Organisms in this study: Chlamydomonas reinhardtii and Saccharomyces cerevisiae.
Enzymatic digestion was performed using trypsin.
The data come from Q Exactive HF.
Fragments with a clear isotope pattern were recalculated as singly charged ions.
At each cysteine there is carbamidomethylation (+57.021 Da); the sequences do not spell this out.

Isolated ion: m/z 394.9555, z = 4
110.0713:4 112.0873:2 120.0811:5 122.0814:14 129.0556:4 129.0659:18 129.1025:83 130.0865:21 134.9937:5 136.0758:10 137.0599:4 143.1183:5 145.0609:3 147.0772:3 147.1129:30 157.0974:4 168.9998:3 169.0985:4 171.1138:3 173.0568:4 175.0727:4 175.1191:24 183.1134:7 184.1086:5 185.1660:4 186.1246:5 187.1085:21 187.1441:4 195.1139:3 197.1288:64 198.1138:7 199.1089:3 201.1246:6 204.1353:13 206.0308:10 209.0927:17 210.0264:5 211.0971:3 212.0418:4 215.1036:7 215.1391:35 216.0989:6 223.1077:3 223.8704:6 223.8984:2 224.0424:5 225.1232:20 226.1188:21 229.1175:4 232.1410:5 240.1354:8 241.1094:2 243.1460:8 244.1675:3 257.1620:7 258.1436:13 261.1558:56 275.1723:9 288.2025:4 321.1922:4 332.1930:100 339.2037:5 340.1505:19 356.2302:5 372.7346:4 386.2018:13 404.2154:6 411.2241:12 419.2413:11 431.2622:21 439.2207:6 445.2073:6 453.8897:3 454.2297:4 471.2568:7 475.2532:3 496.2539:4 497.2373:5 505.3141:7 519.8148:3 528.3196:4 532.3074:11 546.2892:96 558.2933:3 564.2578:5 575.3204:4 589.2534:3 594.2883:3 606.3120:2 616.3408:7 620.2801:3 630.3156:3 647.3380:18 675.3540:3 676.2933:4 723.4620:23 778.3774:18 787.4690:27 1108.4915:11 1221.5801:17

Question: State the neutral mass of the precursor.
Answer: 1575.793 Da; that is (m/z − 1.00728) times 4.

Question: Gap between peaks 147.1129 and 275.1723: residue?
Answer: Between the peaks lies a gap of 128.0594, matching glutamine (Q), for which the residue mass is 128.0586.

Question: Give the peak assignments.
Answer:
y1 +K 147.1129
y2 +Q 275.1723
y3 +E 404.2154
y4 +K 532.3074
y5 +D 647.3380
y6 +M 778.3774
y8 2+ +SQ 497.2373
y9 +D 1108.4915
y10 +L 1221.5801
b3 +INK 356.2302
y1-H2O 129.1025
y1-NH3 130.0865
y2-H2O 257.1620
y2-NH3 258.1436
y3-H2O 386.2018
y5-NH3 630.3156
y7-NH3 2+ 445.2073
b3-NH3 339.2037

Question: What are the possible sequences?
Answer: INKLDSQMDKEQK (0.99)

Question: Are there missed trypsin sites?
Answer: The peptide has 2, after K3 and K10.

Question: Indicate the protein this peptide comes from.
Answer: Translation initiation factor RLI1 (RLI1, Q03195, Saccharomyces cerevisiae), residues 583 to 595.